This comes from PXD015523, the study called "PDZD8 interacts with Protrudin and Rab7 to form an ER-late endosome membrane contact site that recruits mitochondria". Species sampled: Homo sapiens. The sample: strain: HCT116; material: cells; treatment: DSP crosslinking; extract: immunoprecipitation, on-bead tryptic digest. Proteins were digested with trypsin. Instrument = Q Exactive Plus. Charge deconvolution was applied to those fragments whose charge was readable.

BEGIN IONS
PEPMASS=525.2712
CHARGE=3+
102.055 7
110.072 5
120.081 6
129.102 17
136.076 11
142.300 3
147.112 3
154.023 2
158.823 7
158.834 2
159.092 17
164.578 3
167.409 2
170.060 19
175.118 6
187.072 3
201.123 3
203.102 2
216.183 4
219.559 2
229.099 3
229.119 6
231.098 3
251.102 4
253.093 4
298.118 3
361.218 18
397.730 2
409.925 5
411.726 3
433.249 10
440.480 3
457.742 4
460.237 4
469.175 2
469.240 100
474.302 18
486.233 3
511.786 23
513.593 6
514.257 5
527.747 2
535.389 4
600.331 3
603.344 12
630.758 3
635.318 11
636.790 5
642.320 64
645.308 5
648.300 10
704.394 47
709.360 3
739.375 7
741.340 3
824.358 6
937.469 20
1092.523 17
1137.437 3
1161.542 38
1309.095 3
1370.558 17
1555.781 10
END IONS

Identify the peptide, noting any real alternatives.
{"ERLDQPMTEIVSR": "99%"}

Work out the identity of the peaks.
- b5, 642.320
- y6, 704.394
- y4, 474.302
- y3, 361.218
- y5, 603.344
- b6, 739.375
- a1, 102.055
- y1, 175.118
- b4, 514.257
- y8-H2O++, 457.742
- b8++, 486.233